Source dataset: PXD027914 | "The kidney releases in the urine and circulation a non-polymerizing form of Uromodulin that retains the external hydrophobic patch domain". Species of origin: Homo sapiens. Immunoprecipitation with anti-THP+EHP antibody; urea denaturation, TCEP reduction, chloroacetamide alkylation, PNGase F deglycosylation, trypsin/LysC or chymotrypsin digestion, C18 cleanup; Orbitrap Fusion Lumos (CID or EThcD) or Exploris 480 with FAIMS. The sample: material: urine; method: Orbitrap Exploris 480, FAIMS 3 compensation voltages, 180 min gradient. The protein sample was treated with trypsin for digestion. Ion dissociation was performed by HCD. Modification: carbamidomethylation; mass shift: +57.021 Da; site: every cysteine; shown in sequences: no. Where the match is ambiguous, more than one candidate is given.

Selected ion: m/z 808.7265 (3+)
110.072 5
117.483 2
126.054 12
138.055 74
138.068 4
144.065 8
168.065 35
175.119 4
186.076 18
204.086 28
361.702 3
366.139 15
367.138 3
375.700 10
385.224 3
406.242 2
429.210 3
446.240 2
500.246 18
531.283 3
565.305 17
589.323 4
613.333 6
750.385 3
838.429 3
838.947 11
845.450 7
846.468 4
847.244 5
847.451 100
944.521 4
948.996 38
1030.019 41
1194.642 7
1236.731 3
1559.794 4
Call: RVEDLHVGATVAPSSR plus O-linked sugar of composition HexNAc2Hex2 (+730.264 Da), site not determined (confidence 90%)
Measured neutral mass: 2423.158 Da
Marked peaks:
110.072 5 imm. H
117.483 2 ?
126.054 12 ?
138.055 74 HexNAc fragment oxonium
138.068 4 ?
144.065 8 HexNAc fragment oxonium
168.065 35 HexNAc-2H2O oxonium
175.119 4 y1
186.076 18 HexNAc-H2O oxonium
204.086 28 HexNAc oxonium
361.702 3 ?
366.139 15 HexHexNAc oxonium
367.138 3 ?
375.700 10 b6^2
385.224 3 b3
406.242 2 ?
429.210 3 y4-NH3
446.240 2 y4
500.246 18 b4
531.283 3 ?
565.305 17 Y0^3
589.323 4 b11^2
613.333 6 b5
750.385 3 b6
838.429 3 ?
838.947 11 ?
845.450 7 y9
846.468 4 ?
847.244 5 ?
847.451 100 Y0^2
944.521 4 y10
948.996 38 Y1^2
1030.019 41 ?
1194.642 7 ?
1236.731 3 ?
1559.794 4 ?